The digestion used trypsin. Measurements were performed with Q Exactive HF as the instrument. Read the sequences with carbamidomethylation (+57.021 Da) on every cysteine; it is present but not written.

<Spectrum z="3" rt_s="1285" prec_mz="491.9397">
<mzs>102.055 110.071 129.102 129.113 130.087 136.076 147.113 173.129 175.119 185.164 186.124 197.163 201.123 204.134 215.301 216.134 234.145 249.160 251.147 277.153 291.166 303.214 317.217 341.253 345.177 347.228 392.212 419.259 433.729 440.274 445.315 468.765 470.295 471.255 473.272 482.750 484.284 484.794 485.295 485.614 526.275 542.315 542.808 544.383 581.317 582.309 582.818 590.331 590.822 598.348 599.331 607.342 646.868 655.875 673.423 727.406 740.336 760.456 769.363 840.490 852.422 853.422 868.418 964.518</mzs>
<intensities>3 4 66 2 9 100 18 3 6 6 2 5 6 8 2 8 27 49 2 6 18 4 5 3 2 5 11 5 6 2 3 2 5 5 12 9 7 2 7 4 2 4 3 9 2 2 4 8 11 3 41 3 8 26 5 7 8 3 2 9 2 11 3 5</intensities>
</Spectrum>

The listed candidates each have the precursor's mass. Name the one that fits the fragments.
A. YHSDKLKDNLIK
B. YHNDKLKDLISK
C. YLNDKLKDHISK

C = YLNDKLKDHISK.

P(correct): 99%
Fragment assignments:
| m/z | ion |
|---|---|
| 110.071 | Imm-H |
| 129.102 | y1-H2O |
| 130.087 | y1-NH3 |
| 136.076 | Imm-Y |
| 147.113 | y1 |
| 173.129 | internal-IS-CO |
| 201.123 | internal-IS |
| 216.134 | y2-H2O |
| 234.145 | y2 |
| 249.160 | a2 |
| 251.147 | internal-HI |
| 277.153 | b2 |
| 347.228 | y3 |
| 471.255 | internal-LNDK |
| 484.284 | y4 |
| 484.794 | y8^2+ |
| 542.315 | y9^2+ |
| 590.331 | y10-H2O^2+ |
| 590.822 | y10-NH3^2+ |
| 599.331 | y10^2+ |
| 646.868 | y11-H2O^2+ |
| 655.875 | y11^2+ |
| 727.406 | y6 |
| 840.490 | y7 |
Probably co-isolated: KLVEQNSEVKLGK, 3+, precursor 491.29. Ions: y2 204.134, y3 317.217, b3 341.253, y4 445.315, b4 470.295, y5 544.383, y6 673.423, y7 760.456